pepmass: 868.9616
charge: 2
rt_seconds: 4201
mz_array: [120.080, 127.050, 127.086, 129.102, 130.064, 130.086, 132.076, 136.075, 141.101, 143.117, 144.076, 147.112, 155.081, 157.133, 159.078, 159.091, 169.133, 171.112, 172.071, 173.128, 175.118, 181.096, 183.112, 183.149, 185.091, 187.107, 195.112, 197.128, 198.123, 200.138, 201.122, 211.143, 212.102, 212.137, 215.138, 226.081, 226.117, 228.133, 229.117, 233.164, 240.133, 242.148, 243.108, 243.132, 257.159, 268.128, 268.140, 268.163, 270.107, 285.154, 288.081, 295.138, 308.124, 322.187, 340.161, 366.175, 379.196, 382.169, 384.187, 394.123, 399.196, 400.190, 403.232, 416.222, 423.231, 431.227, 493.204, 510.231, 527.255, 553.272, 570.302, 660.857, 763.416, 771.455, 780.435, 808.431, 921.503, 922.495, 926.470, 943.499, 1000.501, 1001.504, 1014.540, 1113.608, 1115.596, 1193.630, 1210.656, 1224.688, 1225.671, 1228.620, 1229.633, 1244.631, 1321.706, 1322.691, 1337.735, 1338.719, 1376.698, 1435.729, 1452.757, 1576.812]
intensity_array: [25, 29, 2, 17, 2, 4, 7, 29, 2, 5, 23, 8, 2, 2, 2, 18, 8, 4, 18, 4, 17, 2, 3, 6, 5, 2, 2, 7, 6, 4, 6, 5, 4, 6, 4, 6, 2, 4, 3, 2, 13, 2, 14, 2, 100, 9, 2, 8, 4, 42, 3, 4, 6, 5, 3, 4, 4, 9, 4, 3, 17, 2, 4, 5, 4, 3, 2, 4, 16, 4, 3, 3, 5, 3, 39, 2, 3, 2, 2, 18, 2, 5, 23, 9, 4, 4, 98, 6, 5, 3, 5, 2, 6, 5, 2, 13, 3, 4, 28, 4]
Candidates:
#1 (cam)-NINQPVAYPIFTFR (prob. 85%)
Molecular formula: C82H121N21O21 | Calculated monoisotopic mass: 1735.9046 Da | Error: +2.3 ppm | Backbone bonds with an ion: 12 of 13 | Neutral mass: 1735.909 Da | Order taken from the database: P9-I10
Identified fragments: 120.080 -> imm(F); 136.075 -> imm(Y); 143.117 -> internal VA-CO; 144.076 -> a1; 169.133 -> internal PV-CO; 171.112 -> internal VA; 172.071 -> b1; 175.118 -> y1; 183.149 -> internal PI-CO; 197.128 -> internal PV; 198.123 -> internal QP-CO; 200.138 -> internal IN-CO; 211.143 -> internal PI; 226.117 -> internal QP; 228.133 -> internal IN; 243.108 -> internal NQ; 257.159 -> a2; 268.128 -> b2-NH3; 268.163 -> internal PVA; 285.154 -> b2; 322.187 -> y2; 340.161 -> internal NQP; 382.169 -> b3-NH3; 399.196 -> b3; 423.231 -> y3; 431.227 -> internal PVAY; 510.231 -> b4-NH3; 527.255 -> b4; 553.272 -> y4-NH3; 570.302 -> y4; 660.857 -> y11-H2O^2; 763.416 -> y6-NH3; 780.435 -> y6; 926.470 -> y7-NH3; 943.499 -> y7; 1014.540 -> y8; 1113.608 -> y9; 1193.630 -> y10-NH3; 1210.656 -> y10; 1338.719 -> y11; 1435.729 -> y12-NH3; 1452.757 -> y12

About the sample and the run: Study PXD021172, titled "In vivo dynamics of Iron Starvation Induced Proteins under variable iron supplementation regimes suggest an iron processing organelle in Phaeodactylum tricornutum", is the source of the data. Organism of origin: Phaeodactylum tricornutum. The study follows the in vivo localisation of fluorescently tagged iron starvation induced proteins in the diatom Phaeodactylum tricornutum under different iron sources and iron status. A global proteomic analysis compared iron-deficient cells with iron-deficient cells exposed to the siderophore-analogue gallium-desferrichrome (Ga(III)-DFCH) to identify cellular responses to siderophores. Sample details: material: cells. Digested with trypsin. The instrument used was Q Exactive Plus.